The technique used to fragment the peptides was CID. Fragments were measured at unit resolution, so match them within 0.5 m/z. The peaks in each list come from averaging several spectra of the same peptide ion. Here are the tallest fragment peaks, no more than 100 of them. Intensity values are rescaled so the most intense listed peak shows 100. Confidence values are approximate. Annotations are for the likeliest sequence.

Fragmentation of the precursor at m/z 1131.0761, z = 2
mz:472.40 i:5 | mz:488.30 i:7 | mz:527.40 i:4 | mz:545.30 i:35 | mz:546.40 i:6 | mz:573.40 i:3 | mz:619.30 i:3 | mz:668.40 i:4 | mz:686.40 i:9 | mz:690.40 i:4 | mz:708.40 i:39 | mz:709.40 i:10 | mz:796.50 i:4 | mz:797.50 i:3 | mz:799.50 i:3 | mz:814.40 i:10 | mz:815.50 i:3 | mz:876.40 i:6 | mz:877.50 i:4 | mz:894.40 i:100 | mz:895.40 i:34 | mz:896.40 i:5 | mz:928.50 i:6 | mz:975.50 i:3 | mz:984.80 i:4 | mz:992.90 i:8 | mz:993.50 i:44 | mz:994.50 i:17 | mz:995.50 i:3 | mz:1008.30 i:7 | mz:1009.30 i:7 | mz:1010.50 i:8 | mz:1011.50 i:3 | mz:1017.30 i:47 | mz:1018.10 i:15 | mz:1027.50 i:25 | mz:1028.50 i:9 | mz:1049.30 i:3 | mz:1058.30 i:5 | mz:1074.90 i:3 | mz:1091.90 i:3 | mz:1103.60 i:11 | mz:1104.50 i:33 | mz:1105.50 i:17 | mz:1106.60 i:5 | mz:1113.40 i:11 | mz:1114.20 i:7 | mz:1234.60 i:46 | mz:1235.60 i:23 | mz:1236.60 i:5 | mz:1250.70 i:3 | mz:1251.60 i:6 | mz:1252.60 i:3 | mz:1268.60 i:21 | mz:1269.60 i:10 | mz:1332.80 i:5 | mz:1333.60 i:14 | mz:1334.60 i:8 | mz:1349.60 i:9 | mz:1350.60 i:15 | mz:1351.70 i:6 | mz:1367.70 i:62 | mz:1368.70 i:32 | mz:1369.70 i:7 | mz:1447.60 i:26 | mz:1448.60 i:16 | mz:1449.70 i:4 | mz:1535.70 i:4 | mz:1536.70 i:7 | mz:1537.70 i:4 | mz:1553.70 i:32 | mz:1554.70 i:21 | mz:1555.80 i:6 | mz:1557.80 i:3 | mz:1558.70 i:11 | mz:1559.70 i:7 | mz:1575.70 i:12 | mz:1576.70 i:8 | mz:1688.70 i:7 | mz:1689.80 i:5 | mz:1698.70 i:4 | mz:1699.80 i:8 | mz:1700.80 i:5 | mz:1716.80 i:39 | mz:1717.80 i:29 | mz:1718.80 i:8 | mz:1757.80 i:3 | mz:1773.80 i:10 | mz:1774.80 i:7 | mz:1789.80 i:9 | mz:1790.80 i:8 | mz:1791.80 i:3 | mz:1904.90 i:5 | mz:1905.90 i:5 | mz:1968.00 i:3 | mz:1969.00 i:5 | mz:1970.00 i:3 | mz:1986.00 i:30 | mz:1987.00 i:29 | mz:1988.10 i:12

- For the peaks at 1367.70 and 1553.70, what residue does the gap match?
  Gap of 186.00 observed, consistent with residue mass 186.08 for tryptophan (W).

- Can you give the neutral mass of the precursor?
  It is 2260.138 Da, since (m/z − 1.00728) × 2 gives that value.

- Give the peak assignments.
  488.30 y4, 545.30 y5 +G, 708.40 y6 +Y, 894.40 y7 +W, 993.50 y8 +V, 1234.60 y10 +LQ, 1333.60 y11 +V, 1447.60 y12 +N, 1575.70 y13 +Q, 1789.80 y15 +TL, 1904.90 y16 +D, 1017.30 y17++ +K, 472.40 b4, 573.40 b5 +T, 686.40 b6 +L, 814.40 b7 +Q, 928.50 b8 +N, 1027.50 b9 +V, 1268.60 b11 +LQ, 1367.70 b12 +V, 1553.70 b13 +W, 1716.80 b14 +Y, 1773.80 b15 +G, 1986.00 b17 +PD, 690.40 y6-H2O, 876.40 y7-H2O, 975.50 y8-H2O, 1103.60 y9-H2O, 1104.50 y9-NH3, 1557.80 y13-H2O, 1558.70 y13-NH3, 668.40 b6-H2O, 796.50 b7-H2O, 1010.50 b9-NH3, 1250.70 b11-H2O, 1251.60 b11-NH3, 1349.60 b12-H2O, 1350.60 b12-NH3, 1535.70 b13-H2O, 1536.70 b13-NH3, 1699.80 b14-NH3, 1968.00 b17-H2O, 1969.00 b17-NH3, 546.40 y5 isotope, 709.40 y6 isotope, 815.50 b7 isotope, 895.40 y7 isotope, 994.50 y8 isotope, 1011.50 b9-NH3 isotope, 1028.50 b9 isotope, 1105.50 y9-NH3 isotope, 1235.60 y10 isotope, 1252.60 b11-NH3 isotope, 1269.60 b11 isotope, 1334.60 y11 isotope, 1351.70 b12-NH3 isotope, 1368.70 b12 isotope, 1448.60 y12 isotope, 1537.70 b13-NH3 isotope, 1554.70 b13 isotope, 1559.70 y13-NH3 isotope, 1576.70 y13 isotope, 1700.80 b14-NH3 isotope, 1717.80 b14 isotope, 1774.80 b15 isotope, 1790.80 y15 isotope, 1905.90 y16 isotope, 1970.00 b17-NH3 isotope, 1987.00 b17 isotope

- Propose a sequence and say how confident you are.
  LDKDTLQNVLQVWYGPDEK, probability 99%

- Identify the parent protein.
  Vitellogenin-1 (VTG1, P87498), residues 743 to 761.

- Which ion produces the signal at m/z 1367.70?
  mz=1367.70; ion=b12; description=the first 12 residues (LDKDTLQNVLQV), charge 1+